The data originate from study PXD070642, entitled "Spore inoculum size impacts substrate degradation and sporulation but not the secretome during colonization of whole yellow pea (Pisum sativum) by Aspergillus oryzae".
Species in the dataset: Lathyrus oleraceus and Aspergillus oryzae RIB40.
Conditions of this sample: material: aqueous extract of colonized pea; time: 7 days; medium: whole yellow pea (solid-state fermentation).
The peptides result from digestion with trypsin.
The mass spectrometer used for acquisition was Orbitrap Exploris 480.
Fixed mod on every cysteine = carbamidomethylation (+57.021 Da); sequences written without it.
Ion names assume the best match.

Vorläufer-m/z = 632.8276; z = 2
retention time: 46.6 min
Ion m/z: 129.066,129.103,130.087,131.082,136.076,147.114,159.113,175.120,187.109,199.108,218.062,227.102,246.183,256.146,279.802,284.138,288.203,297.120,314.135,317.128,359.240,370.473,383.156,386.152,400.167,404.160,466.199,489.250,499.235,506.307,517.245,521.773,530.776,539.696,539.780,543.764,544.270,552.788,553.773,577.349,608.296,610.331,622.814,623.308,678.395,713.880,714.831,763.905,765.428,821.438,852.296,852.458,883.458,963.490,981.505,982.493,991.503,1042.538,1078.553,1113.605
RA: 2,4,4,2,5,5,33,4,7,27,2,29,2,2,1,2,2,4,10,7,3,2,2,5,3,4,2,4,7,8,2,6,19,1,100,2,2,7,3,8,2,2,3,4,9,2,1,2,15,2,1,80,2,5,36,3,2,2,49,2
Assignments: y1+ +R at 175.120 | y2+ +L at 288.203 | y3+ +A at 359.240 | y4+ +F at 506.307 | y5+ +A at 577.349 | y6+ +T at 678.395 | y7+ +S at 765.428 | y8+ +S at 852.458 | y9+ +E at 981.505 | y10+ +P at 1078.553 | y10++ at 539.780 | b2+ +SV at 187.109 | y9-H2O+ at 963.490 | y10-H2O++ at 530.776 | a2+ at 159.113 | internal-PE-CO at 199.108 | internal-PE at 227.102 | internal-PES at 314.135
Peptide call: SVPESSTAFALR (99%)
Error: -4.2 ppm | Share of listed intensity explained: 78% | Taxon: Aspergillus oryzae